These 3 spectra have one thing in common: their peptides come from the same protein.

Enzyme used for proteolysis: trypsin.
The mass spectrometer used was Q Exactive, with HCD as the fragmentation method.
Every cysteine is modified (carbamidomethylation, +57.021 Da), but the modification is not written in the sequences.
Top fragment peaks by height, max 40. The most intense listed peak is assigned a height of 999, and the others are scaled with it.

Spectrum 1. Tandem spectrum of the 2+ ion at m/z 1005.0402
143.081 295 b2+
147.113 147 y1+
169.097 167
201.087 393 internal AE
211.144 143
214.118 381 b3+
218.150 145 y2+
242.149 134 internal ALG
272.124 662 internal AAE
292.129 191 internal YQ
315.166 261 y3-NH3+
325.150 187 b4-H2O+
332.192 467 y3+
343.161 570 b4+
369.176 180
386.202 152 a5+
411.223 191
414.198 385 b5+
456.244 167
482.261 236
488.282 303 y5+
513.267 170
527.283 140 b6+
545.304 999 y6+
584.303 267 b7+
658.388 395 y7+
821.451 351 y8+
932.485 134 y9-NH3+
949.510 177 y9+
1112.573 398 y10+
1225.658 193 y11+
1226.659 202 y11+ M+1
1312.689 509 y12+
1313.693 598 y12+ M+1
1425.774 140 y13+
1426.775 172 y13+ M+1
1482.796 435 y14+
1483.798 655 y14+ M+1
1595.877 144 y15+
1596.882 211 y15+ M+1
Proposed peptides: {"AAAEALGLSLYQYIGGVNAK": 0.99}

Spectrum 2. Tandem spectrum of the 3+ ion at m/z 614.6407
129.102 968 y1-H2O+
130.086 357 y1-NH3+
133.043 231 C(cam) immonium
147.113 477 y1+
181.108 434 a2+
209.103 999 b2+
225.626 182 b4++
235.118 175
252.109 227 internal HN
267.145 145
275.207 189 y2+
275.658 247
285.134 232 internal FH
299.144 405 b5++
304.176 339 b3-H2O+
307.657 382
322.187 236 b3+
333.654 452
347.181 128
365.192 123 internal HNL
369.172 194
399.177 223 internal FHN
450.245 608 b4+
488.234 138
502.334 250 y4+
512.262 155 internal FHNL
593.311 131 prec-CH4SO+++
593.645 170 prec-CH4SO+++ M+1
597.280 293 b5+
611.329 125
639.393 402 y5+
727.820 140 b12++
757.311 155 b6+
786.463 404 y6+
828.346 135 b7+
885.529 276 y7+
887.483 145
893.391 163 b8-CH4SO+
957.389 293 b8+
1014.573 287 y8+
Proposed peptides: {"HALQM(ox)CAEVFHNLKK": 0.99}

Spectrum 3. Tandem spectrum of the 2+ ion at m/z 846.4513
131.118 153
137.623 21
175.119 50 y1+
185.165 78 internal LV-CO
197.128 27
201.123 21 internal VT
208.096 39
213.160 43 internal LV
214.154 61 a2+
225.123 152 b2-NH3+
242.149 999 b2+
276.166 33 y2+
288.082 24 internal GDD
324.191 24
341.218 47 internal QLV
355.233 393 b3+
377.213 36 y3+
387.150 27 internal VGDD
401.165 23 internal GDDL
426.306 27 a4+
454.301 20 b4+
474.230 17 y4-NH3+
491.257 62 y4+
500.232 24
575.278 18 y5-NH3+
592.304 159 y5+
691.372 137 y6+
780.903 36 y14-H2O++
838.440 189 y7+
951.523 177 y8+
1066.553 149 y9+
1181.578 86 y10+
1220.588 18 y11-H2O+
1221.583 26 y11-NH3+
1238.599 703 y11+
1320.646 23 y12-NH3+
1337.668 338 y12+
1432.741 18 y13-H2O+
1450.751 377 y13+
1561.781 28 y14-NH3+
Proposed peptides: {"IQLVGDDLFVTNTTR": 0.99}

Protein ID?
Enolase (eno, A3DBQ5, Acetivibrio thermocellus).

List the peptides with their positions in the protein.
AAAEALGLSLYQYIGGVNAK (124-143), HALQMCAEVFHNLKK (180-194), IQLVGDDLFVTNTTR (311-325).

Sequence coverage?
Out of 433 residues, 50; that is 12%.